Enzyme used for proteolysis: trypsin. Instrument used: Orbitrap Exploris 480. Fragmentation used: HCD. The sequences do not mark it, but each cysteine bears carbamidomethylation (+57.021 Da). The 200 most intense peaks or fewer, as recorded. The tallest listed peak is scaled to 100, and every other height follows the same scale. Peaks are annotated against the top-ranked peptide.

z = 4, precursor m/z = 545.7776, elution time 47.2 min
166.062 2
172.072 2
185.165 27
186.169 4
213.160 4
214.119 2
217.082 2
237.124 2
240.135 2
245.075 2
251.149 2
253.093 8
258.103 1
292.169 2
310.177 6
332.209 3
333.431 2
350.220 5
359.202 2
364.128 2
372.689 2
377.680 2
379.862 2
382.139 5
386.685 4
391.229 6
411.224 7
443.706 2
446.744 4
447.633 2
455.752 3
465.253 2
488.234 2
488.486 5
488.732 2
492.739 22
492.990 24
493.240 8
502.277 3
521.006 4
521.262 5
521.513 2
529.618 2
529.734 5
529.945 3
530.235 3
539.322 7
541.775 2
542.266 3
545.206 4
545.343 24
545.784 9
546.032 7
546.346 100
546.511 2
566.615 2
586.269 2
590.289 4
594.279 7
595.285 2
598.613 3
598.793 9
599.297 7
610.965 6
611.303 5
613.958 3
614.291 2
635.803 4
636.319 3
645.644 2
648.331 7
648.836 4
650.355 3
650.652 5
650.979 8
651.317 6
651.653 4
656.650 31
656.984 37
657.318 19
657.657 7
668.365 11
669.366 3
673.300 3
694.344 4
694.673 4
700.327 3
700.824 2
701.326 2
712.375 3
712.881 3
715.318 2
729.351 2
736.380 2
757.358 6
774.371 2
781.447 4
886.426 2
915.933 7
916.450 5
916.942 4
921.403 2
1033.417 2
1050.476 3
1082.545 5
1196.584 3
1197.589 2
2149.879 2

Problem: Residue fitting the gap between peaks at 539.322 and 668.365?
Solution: That is a gap of 129.043, so it matches glutamate (E) (residue mass 129.043).

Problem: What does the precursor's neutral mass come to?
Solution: 2179.081 Da; that is (m/z − 1.00728) times 4.

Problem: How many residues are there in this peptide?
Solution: 18 residues long.

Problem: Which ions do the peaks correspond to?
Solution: 310.18 is y2, 411.22 is y3, 539.32 is y4, 668.37 is y5, 781.45 is y6, 391.23 is y6^2+, 455.75 is y7^2+, 1082.55 is y9, 541.78 is y9^2+, 1196.58 is y10, 598.79 is y10^2+, 648.33 is y11^2+, 712.38 is y12^2+, 529.62 is y13^3+, 915.93 is y15^2+, 610.97 is y15^3+, 656.65 is y16^3+, 492.74 is y16^4+, 694.34 is y17^3+, 213.16 is b2, 350.22 is b3, 465.25 is b4, 594.28 is b5, 757.36 is b6, 635.80 is b11^2+, 700.33 is b12^2+, 292.17 is y2-18, 650.36 is y5-18, 446.74 is y7-18^2+, 590.29 is y10-17^2+, 332.21 is b3-18, 185.17 is a2, 172.07 is int NG, 214.12 is int VN, 251.15 is int IH, 253.09 is int HD, 364.13 is int HDE-18, 382.14 is int HDE, 186.17 is a2 isotope, 492.99 is y16^4+ isotope, 493.24 is y16^4+ 2nd isotope, 595.29 is b5 isotope, 599.30 is y10^2+ isotope, 611.30 is y15^3+ isotope, 648.84 is y11^2+ isotope, 656.98 is y16^3+ isotope, 657.32 is y16^3+ 2nd isotope, 657.66 is y16^3+ 3rd isotope, 669.37 is y5 isotope, 694.67 is y17^3+ isotope, 700.82 is b12^2+ isotope, 701.33 is b12^2+ 2nd isotope, 712.88 is y12^2+ isotope, 1197.59 is y10 isotope

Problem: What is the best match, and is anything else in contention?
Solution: VIHDEYKVNGDELEKTYK [very high]